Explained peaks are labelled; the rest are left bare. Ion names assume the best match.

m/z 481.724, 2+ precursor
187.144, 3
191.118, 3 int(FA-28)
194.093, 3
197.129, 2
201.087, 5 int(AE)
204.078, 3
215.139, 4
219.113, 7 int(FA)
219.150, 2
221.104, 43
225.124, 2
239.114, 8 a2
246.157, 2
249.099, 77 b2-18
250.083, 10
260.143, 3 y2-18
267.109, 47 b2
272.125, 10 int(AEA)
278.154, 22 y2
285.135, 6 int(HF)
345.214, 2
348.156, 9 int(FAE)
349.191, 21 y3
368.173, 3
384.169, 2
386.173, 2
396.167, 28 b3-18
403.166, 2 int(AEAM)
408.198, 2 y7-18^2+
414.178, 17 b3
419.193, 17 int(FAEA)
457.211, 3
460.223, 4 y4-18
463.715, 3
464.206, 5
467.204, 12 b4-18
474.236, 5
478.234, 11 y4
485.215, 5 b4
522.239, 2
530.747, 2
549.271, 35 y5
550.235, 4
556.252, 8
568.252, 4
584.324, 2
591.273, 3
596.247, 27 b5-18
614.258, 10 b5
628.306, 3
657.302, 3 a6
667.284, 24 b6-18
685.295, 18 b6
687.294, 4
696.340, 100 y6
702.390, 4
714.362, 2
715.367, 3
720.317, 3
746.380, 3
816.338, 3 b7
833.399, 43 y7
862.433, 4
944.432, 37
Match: EHFAEAMK, probability 99%
Modified residues: none | Matched intensity: 76% | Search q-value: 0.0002 | Organism: Saccharomyces cerevisiae | Neutral mass: 961.433 Da

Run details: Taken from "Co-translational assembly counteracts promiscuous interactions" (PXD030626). Organism of origin: Saccharomyces cerevisiae. Strep-Tactin affinity pull-down eluates reduced (TCEP), alkylated (IAA), S-trap tryptic digestion, OASIS desalting; nano-LC C18 (50 cm) 90 min gradient, data-dependent HCD on Orbitrap Fusion Lumos. Experimental condition: material: affinity pull-down eluate. Enzyme: trypsin. The data come from Orbitrap Fusion Lumos. Charge deconvolution was applied to those fragments whose charge was readable.